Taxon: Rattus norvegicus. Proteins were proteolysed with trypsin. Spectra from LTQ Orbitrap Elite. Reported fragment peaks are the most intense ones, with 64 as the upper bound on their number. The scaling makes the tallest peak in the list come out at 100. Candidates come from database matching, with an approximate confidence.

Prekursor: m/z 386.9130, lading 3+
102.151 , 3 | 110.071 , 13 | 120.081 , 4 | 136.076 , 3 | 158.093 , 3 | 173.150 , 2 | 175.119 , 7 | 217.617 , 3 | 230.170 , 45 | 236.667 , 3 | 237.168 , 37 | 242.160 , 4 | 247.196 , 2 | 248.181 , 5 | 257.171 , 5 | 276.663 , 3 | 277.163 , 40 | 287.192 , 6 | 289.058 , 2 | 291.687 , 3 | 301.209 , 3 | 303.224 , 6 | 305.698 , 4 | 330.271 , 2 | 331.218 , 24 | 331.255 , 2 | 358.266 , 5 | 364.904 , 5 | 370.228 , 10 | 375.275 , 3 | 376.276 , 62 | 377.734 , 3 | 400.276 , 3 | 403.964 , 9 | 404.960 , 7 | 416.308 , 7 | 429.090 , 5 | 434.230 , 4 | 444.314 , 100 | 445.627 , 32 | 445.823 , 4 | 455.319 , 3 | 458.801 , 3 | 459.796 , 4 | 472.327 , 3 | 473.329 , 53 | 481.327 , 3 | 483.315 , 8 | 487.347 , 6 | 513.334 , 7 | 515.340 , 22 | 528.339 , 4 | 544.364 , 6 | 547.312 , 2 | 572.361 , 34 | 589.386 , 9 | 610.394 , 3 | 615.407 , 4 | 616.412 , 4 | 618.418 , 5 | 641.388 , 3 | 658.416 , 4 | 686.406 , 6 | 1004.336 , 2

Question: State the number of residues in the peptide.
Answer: 7 residues long.

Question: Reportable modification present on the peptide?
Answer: Yes; a TMT 6/10/11-plex tag on the N-terminus and a TMT 6/10/11-plex tag on K7.

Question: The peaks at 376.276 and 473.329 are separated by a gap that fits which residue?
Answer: A gap of 97.053 fits proline (P), residue mass 97.053.

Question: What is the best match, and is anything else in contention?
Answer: [TMT6plex]-TLAGNPK[TMT6plex] 95%

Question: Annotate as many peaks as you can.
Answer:
  230.170 intact tag
  237.168 y2 2+
  303.224 a1
  331.218 b1
  358.266 y1-H2O
  376.276 y1
  416.308 a2
  455.319 y2-H2O
  473.329 y2
  487.347 a3
  515.340 b3
  544.364 a4
  572.361 b4
  686.406 b5

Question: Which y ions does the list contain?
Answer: y1 and y2.

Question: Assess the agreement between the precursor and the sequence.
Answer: From the calculated m/z, 386.9131, an error of -0.2 ppm follows.

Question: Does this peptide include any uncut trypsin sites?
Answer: Count: 0.